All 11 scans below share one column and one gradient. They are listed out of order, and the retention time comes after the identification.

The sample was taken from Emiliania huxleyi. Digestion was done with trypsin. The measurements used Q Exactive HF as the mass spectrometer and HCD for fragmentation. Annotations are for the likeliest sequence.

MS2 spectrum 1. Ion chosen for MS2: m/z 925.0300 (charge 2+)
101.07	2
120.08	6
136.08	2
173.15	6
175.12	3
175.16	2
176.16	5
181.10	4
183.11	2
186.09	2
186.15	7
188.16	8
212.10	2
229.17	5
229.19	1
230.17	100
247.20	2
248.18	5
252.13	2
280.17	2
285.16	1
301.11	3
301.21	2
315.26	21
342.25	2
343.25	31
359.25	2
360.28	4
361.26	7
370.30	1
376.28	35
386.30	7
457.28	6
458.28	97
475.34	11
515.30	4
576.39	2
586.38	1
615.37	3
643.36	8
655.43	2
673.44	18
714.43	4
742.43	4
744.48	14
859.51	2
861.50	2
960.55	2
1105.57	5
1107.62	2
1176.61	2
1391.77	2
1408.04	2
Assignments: 376.28 (y1 +K(tmt)), 475.34 (y2 +V), 576.39 (y3 +T), 673.44 (y4 +P), 744.48 (y5 +A), 859.51 (y6 +D), 960.55 (y7 +T), 1107.62 (y8 +F), 1391.77 (y11 +GQV), 343.25 (b1 +(tmt)-L), 458.28 (b2 +N(deam)), 515.30 (b3 +G), 643.36 (b4 +Q), 742.43 (b5 +V), 1105.57 (b8 +FTD), 1176.61 (b9 +A), 359.25 (y1-NH3), 655.43 (y4-H2O), 315.26 (a1), 615.37 (a4), 714.43 (a5), 186.09 (internal GQ), 285.16 (internal GQV), 301.11 (internal N(deam)GQ), 101.07 (Imm-Q), 120.08 (Imm-F), 230.17 (tag ion)
Possible identities:
- (tmt)-LN(deam)GQVFTDAPTVK(tmt), secure, 99%
Eluted at 163.4 min

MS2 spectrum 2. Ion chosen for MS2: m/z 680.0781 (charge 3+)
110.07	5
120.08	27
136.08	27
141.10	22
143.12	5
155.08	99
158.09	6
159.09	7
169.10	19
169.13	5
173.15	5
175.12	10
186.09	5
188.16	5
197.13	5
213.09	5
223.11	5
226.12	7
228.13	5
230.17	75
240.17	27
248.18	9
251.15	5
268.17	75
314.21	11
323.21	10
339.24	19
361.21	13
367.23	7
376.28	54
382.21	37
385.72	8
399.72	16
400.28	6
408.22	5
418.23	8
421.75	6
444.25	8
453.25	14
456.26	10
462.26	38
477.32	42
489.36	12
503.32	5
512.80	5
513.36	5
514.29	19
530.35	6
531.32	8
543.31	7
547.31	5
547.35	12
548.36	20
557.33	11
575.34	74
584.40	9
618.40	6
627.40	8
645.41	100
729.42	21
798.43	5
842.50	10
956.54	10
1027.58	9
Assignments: 376.28 (y1 +K(tmt)), 477.32 (y2 +T), 548.36 (y3 +A), 645.41 (y4 +P), 323.21 (y4 2+), 361.21 (b1 +(tmt)-M), 462.26 (b2 +T), 575.34 (b3 +I), 729.42 (b5 +PG), 842.50 (b6 +L), 956.54 (b7 +N), 1027.58 (b8 +A), 530.35 (y3-H2O), 627.40 (y4-H2O), 314.21 (y4-H2O 2+), 444.25 (b2-H2O), 557.33 (b3-H2O), 547.35 (a3), 141.10 (internal AP-CO), 155.08 (internal PG), 158.09 (internal NA-CO), 169.10 (internal AP), 169.13 (internal VP-CO), 186.09 (internal NA), 197.13 (internal VP), 226.12 (internal APG), 228.13 (internal LN), 268.17 (internal IPG), 367.23 (internal PGLV), 382.21 (internal PGLN), 453.25 (internal PGLNA), 230.17 (tag ion)
Possible identities:
- (tmt)-MTIPGLNAPGLVPATK(tmt), secure, 99%
Eluted at 203.4 min

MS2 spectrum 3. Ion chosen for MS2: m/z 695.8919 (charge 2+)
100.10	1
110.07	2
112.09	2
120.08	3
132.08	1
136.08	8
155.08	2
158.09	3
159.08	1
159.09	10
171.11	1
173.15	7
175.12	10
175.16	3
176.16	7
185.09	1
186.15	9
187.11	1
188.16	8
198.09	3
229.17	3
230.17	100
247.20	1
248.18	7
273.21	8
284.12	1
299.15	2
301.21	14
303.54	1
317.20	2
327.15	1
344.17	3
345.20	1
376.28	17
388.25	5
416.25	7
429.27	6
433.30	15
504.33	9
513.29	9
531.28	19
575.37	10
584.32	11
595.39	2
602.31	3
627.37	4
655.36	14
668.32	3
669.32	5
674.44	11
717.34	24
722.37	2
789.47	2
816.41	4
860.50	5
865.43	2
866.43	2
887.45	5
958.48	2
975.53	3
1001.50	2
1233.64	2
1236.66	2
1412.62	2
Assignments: 376.28 (y1 +K(tmt)), 433.30 (y2 +G), 504.33 (y3 +A), 575.37 (y4 +A), 674.44 (y5 +V), 789.47 (y6 +D), 860.50 (y7 +A), 975.53 (y8 +D), 416.25 (b1 +(tmt)-W), 531.28 (b2 +D), 602.31 (b3 +A), 717.34 (b4 +D), 816.41 (b5 +V), 887.45 (b6 +A), 958.48 (b7 +A), 388.25 (a1), 159.09 (Imm-W), 230.17 (tag ion)
Possible identities:
- (tmt)-WDADVAAGK(tmt), secure, 99%
Eluted at 108.5 min

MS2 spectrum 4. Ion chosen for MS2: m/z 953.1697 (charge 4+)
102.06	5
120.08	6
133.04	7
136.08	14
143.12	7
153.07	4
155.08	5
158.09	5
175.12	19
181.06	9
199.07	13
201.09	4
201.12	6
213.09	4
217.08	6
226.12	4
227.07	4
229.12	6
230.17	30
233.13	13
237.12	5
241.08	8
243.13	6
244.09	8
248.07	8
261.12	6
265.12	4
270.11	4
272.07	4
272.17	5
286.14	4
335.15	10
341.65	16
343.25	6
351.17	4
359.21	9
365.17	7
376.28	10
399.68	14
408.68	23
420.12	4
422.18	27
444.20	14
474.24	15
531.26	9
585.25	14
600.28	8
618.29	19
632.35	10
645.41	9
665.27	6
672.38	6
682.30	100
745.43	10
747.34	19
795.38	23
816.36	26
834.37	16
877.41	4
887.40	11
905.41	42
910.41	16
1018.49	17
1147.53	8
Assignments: 175.12 (y1 +R), 335.15 (y2 +C(cam)), 422.18 (y3 +S), 585.25 (y4 +Y), 682.30 (y5 +P), 341.65 (y5 2+), 795.38 (y6 +L), 910.41 (y7 +D), 359.21 (b1 +(tmt)-E), 474.24 (b2 +D), 531.26 (b3 +G), 618.29 (b4 +S), 747.34 (b5 +E), 834.37 (b6 +S), 905.41 (b7 +A), 1018.49 (b8 +I), 1147.53 (b9 +E), 158.09 (y1-NH3), 665.27 (y5-NH3), 600.28 (b4-H2O), 816.36 (b6-H2O), 887.40 (b7-H2O), 877.41 (a7), 199.07 (internal SE-H2O), 201.09 (internal AE), 201.12 (internal LD-CO), 217.08 (internal SE), 229.12 (internal LD), 233.13 (internal PY-CO), 237.12 (internal TY-CO), 243.13 (internal IE), 244.09 (internal DQ), 248.07 (internal C(cam)S), 261.12 (internal PY), 265.12 (internal TY), 286.14 (internal DGI), 420.12 (internal C(cam)SGD), 102.06 (Imm-E), 133.04 (Imm-C(cam)), 136.08 (Imm-Y), 230.17 (tag ion)
Possible identities:
- (tmt)-EDGSESAIEC(cam)SGDTYVLDQAEEDGIDLPYSC(cam)R, secure, 99%
Eluted at 204.1 min

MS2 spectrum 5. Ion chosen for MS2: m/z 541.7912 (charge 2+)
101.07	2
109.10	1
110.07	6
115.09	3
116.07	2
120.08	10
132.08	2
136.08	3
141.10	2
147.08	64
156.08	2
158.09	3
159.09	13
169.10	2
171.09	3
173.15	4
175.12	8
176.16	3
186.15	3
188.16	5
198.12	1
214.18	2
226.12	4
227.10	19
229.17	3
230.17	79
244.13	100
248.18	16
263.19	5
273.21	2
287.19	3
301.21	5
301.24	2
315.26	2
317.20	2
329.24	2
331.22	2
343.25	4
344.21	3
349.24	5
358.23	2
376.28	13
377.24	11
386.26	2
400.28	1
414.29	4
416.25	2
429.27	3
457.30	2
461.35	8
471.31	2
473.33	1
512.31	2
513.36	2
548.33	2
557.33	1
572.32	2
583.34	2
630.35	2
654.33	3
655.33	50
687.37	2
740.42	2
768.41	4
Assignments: 147.08 (y1 +Q), 244.13 (y2 +P), 377.24 (b1 +(tmt)-F), 655.33 (b3 +YD), 768.41 (b4 +L), 226.12 (y2-H2O), 227.10 (y2-NH3), 349.24 (a1), 512.31 (a2), 740.42 (a4), 141.10 (internal AP-CO), 169.10 (internal AP), 101.07 (Imm-Q), 120.08 (Imm-F), 136.08 (Imm-Y), 230.17 (tag ion)
Possible identities:
- (tmt)-FYDLAPQ, probable, 90%
Eluted at 159.9 min

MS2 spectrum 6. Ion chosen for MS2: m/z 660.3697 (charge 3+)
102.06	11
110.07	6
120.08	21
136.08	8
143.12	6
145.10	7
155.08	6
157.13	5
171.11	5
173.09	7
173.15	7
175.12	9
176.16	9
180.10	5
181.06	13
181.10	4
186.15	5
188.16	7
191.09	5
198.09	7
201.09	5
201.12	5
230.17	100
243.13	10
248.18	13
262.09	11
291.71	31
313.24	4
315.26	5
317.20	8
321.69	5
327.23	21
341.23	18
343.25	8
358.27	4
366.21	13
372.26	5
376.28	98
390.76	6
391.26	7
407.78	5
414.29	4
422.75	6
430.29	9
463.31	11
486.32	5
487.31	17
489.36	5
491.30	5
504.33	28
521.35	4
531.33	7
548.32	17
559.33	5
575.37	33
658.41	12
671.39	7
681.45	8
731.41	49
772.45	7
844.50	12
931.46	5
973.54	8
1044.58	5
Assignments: 376.28 (y1 +K(tmt)), 504.33 (y2 +Q), 575.37 (y3 +A), 317.20 (b1 +(tmt)-S), 430.29 (b2 +I), 531.33 (b3 +T), 731.41 (b5 +EA), 844.50 (b6 +I), 973.54 (b7 +E), 1044.58 (b8 +A), 358.27 (y1-H2O), 486.32 (y2-H2O), 487.31 (y2-NH3), 658.41 (y4-CH4SO), 772.45 (y5-CH4SO), 102.06 (Imm-E), 230.17 (tag ion)
Possible identities:
- (tmt)-SITEAIEAVNM(ox)AQK(tmt), secure, 99%
Eluted at 172.3 min

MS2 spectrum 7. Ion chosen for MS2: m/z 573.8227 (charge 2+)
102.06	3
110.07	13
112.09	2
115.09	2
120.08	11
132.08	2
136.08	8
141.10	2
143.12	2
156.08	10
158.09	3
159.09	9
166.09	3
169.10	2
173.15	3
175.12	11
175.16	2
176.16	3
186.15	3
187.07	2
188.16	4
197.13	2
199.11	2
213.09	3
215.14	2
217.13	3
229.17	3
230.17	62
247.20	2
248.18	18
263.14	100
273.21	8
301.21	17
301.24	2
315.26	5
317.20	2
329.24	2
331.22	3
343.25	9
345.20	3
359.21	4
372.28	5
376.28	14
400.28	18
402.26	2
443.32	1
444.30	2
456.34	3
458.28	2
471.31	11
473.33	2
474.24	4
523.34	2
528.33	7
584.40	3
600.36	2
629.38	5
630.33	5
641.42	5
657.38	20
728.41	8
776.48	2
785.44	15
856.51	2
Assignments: 166.09 (y1 +F), 263.14 (y2 +P), 301.21 (b1 +(tmt)-A), 400.28 (b2 +V), 471.31 (b3 +A), 528.33 (b4 +G), 657.38 (b5 +E), 728.41 (b6 +A), 785.44 (b7 +G), 273.21 (a1), 372.28 (a2), 443.32 (a3), 629.38 (a5), 187.07 (internal GE), 197.13 (internal VP), 102.06 (Imm-E), 120.08 (Imm-F), 230.17 (tag ion)
Possible identities:
- (tmt)-AVAGEAGVPF, secure, 99%
Eluted at 153.5 min

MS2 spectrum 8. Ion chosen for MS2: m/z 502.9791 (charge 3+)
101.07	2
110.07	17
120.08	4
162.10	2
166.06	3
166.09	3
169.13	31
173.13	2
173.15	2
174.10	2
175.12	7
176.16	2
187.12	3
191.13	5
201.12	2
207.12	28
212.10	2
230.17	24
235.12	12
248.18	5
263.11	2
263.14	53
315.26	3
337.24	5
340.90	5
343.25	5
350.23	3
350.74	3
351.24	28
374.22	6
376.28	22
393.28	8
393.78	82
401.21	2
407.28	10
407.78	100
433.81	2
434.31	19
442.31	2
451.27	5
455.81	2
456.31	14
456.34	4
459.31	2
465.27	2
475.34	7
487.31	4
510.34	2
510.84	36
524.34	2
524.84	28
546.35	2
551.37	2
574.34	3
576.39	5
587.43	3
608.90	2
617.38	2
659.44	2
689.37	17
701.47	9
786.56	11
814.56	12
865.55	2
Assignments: 166.09 (y1 +F), 263.14 (y2 +P), 587.43 (b1 +(tmt)-K(tmt)), 701.47 (b3 +GG), 351.24 (b3 2+), 814.56 (b4 +I), 407.78 (b4 2+), 456.31 (b5 2+ +P), 524.84 (b6 2+ +H), 786.56 (a4), 110.07 (Imm-H), 120.08 (Imm-F), 230.17 (tag ion)
Possible identities:
- (tmt)-K(tmt)GGIPHPVPF, secure, 99%
Eluted at 114.5 min

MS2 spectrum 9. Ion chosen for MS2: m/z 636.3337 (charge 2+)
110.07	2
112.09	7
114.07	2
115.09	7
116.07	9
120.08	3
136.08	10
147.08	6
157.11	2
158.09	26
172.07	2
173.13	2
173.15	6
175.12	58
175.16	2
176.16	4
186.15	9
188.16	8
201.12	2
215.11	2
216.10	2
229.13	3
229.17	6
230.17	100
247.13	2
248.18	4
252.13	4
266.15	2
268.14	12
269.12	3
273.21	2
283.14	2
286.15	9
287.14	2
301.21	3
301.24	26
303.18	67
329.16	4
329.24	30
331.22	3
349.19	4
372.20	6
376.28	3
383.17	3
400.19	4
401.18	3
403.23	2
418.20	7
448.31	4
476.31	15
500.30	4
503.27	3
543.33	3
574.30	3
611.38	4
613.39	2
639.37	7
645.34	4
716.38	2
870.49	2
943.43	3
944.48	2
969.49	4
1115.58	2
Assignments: 175.12 (y1 +R), 303.18 (y3 +GA), 418.20 (y4 +N(deam)), 943.43 (y8), 329.24 (b1 +(tmt)-V), 476.31 (b2 +F), 639.37 (b3 +Y), 969.49 (b6 +TNN(deam)), 157.11 (y1-H2O), 158.09 (y1-NH3), 229.13 (y2-NH3), 286.15 (y3-NH3), 400.19 (y4-H2O), 401.18 (y4-NH3), 301.24 (a1), 448.31 (a2), 611.38 (a3), 216.10 (internal TN), 112.09 (Imm-R-NH3), 120.08 (Imm-F), 136.08 (Imm-Y), 230.17 (tag ion)
Possible identities:
- (tmt)-VFYTNN(deam)GAR, secure, 99%
Eluted at 65.5 min

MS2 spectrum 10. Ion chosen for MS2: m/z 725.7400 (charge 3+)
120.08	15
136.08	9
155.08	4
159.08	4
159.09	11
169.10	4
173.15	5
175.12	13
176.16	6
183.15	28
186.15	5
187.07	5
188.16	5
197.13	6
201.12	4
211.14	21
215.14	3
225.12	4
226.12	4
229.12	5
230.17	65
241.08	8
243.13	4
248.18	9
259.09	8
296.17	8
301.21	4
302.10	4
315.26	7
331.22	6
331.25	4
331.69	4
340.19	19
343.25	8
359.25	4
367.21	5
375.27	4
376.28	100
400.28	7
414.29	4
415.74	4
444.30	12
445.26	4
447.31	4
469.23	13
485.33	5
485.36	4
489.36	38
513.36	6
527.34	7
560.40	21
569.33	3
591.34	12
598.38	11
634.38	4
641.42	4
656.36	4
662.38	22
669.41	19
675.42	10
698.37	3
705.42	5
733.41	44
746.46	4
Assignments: 376.28 (y1 +K(tmt)), 489.36 (y2 +I), 560.40 (y3 +A), 675.42 (y4 +D), 746.46 (y5 +A), 331.22 (b1 +(tmt)-T), 444.30 (b2 +L), 591.34 (b3 +M(ox)), 662.38 (b4 +A), 733.41 (b5 +A), 359.25 (y1-NH3), 527.34 (b3-CH4SO), 598.38 (b4-CH4SO), 669.41 (b5-CH4SO), 634.38 (a4), 705.42 (a5), 302.10 (internal DAD), 340.19 (internal PLE), 469.23 (internal PLEE), 230.17 (tag ion)
Possible identities:
- (tmt)-TLM(ox)AAPLEELDADAIK(tmt), secure, 99%
Eluted at 195.5 min

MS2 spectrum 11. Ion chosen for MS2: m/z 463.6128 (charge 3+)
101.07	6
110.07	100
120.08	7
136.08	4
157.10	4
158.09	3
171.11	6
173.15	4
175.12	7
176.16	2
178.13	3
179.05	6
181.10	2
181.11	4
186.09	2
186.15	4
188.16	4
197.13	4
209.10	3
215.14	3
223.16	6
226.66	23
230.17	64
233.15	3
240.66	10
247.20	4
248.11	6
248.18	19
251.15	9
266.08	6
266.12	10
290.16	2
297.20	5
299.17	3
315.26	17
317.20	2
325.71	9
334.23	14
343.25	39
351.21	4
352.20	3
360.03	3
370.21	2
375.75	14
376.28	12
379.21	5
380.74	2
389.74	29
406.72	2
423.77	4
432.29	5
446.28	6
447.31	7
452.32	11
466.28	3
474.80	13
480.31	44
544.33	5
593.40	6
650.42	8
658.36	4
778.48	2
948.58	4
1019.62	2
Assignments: 233.15 (y2 +LT), 370.21 (y3 +H), 343.25 (b1 +(tmt)-L), 480.31 (b2 +H), 240.66 (b2 2+), 593.40 (b3 +L), 297.20 (b3 2+), 650.42 (b4 +G), 325.71 (b4 2+), 778.48 (b5 +Q), 389.74 (b5 2+), 446.28 (b6 2+ +L), 948.58 (b7 +G), 474.80 (b7 2+), 1019.62 (b8 +A), 215.14 (y2-H2O), 352.20 (y3-H2O), 380.74 (b5-H2O 2+), 466.28 (b7-NH3 2+), 315.26 (a1), 452.32 (a2), 158.09 (internal GQ-CO), 171.11 (internal LG), 181.11 (internal AH-CO), 186.09 (internal GQ), 209.10 (internal AH), 223.16 (internal HL-CO), 251.15 (internal HL), 266.12 (internal GAH), 299.17 (internal LGQ), 379.21 (internal LGAH), 101.07 (Imm-Q), 110.07 (Imm-H), 230.17 (tag ion)
Possible identities:
- (tmt)-LHLGQLGAHLT, secure, 99%
Eluted at 125.2 min